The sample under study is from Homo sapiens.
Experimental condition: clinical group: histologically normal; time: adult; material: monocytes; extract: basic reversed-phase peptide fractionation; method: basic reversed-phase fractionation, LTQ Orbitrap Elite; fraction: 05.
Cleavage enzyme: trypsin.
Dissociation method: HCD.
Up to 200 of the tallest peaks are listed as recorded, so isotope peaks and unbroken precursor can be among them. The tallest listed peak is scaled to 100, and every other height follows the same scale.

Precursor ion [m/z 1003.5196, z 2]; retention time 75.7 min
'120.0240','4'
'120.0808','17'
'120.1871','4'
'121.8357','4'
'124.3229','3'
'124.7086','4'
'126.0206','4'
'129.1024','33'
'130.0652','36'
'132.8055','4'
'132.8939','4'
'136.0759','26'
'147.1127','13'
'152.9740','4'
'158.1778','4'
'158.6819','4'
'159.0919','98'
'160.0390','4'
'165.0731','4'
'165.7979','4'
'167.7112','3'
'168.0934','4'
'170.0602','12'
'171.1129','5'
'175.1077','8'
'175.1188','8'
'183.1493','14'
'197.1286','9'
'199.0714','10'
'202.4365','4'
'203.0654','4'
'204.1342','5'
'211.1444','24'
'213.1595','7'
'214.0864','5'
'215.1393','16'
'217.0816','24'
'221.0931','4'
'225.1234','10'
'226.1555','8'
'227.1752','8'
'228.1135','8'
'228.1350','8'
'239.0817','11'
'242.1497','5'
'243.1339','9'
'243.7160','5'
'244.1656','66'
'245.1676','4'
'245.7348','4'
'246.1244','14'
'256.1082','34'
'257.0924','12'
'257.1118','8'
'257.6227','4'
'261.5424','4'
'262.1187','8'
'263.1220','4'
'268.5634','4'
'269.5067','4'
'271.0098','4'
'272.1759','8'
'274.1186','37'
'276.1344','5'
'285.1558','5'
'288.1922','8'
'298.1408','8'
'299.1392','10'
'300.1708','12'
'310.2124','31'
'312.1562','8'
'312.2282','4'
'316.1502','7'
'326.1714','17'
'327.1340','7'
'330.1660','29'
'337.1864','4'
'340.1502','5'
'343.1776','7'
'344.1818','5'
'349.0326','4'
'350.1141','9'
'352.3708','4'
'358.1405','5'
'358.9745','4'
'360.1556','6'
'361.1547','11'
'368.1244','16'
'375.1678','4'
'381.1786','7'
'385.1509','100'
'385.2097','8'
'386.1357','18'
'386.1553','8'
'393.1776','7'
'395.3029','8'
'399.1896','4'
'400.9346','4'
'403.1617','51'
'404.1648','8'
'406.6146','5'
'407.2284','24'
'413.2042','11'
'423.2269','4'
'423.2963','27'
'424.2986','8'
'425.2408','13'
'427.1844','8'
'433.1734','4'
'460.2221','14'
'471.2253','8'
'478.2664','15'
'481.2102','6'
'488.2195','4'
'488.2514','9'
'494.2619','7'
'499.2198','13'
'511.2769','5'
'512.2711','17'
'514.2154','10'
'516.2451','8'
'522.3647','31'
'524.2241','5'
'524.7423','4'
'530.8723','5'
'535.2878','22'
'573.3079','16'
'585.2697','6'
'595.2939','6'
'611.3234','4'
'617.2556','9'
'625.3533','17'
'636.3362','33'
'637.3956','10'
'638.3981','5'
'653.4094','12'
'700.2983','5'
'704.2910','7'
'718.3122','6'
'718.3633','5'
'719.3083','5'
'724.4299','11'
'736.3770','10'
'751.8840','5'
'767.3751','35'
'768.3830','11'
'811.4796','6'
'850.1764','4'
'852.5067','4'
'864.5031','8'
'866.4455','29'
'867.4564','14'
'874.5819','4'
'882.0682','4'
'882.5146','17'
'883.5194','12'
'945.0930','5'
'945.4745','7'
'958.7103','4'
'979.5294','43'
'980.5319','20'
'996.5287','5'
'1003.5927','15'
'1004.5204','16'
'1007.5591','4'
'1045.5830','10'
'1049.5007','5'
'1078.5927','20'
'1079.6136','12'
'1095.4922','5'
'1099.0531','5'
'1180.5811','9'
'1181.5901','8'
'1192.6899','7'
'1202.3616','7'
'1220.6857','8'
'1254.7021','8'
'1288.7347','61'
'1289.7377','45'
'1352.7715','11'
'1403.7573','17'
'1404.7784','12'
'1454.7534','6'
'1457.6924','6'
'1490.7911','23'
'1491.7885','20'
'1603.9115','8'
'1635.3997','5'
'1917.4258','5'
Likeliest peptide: WSELSDPLVLVMTGAYPK
Assignment confidence: secure, 99%
Modified residues: none
Elemental formula: C93H144N20O27S
Share of listed intensity explained: 59%
From protein: Leukocyte immunoglobulin-like receptor subfamily B member 2 (LILRB2, Q8N423)
Location: 106-123
Neutral mass: 2005.025 Da
Residues whose order the peaks leave open: W1-S2, P7-L8
Peak labels: 147.1127 is y1; 244.1656 is y2; 407.2284 is y3; 478.2664 is y4; 535.2878 is y5; 636.3362 is y6; 767.3751 is y7; 866.4455 is y8; 979.5294 is y9; 1078.5927 is y10; 1288.7347 is y12; 1403.7573 is y13; 1490.7911 is y14; 274.1186 is b2; 403.1617 is b3; 516.2451 is b4; 129.1024 is y1-H2O; 226.1555 is y2-H2O; 256.1082 is b2-H2O; 385.1509 is b3-H2O; 585.2697 is b5-H2O; 700.2983 is b6-H2O; 246.1244 is a2; 375.1678 is a3; 488.2514 is a4; 183.1493 is int PL-CO; 199.0714 is int SE-H2O; 203.0654 is int SD; 211.1444 is int PL; 213.1595 is int LV; 215.1393 is int EL-CO; 217.0816 is int SE; 225.1234 is int EL-H2O; 243.1339 is int EL; 298.1408 is int LSD-H2O; 310.2124 is int PLV; 312.1562 is int SEL-H2O; 312.2282 is int VLV; 316.1502 is int LSD; 326.1714 is int DPL; 330.1660 is int SEL; 361.1547 is int MTGA; 393.1776 is int TGAY; 413.2042 is int LSDP; 423.2963 is int PLVL; 425.2408 is int DPLV; 522.3647 is int PLVLV; 653.4094 is int PLVLVM; 136.0759 is imm. Y; 159.0919 is imm. W; 245.1676 is y2 iso1; 257.1118 is b2-H2O iso1; 386.1553 is b3-H2O iso1; 404.1648 is b3 iso1; 424.2986 is int PLVL iso1; 768.3830 is y7 iso1; 867.4564 is y8 iso1; 980.5319 is y9 iso1; 1289.7377 is y12 iso1; 1491.7885 is y14 iso1